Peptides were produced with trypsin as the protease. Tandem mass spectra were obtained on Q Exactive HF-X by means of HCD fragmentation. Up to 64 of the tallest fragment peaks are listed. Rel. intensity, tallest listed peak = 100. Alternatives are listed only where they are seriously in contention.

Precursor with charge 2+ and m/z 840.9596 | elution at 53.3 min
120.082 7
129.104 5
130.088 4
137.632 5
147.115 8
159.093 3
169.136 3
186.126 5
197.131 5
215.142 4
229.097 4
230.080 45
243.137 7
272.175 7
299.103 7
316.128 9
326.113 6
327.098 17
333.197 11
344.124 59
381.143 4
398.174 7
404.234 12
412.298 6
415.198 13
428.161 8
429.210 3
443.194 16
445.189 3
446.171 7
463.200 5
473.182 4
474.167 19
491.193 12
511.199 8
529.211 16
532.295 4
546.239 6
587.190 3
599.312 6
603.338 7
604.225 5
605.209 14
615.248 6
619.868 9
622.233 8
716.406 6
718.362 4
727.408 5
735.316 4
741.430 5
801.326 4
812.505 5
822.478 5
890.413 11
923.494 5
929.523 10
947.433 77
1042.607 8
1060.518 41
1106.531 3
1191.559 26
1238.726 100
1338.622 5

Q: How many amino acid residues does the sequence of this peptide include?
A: Residue count: 15.

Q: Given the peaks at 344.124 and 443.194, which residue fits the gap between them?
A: Gap: 99.070 | Match: valine (V) | Residue mass: 99.068

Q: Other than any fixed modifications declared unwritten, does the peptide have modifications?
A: None to report.

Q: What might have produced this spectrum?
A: DNNVPVINVTETIPR (prob. 99%)

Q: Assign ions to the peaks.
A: b2 (230.080), y2 (272.175), a3 (316.128), b3-H2O (326.113), b3-NH3 (327.098), b3 (344.124), a4 (415.198), b4 (443.194), y11^2 (619.868), y6 (716.406), y8 (929.523), y9 (1042.607), y11 (1238.726)

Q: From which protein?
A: Zinc ABC transporter substrate-binding protein (KII88_05025, A0AB35FZF7, Leuconostoc gelidum), residues 259 to 273 (not unique: other genes encoding it, 2).

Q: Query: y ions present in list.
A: y2, y6, y8, y9 and y11.

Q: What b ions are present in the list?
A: b2, b3 and b4.

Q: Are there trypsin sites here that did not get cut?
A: No site was missed.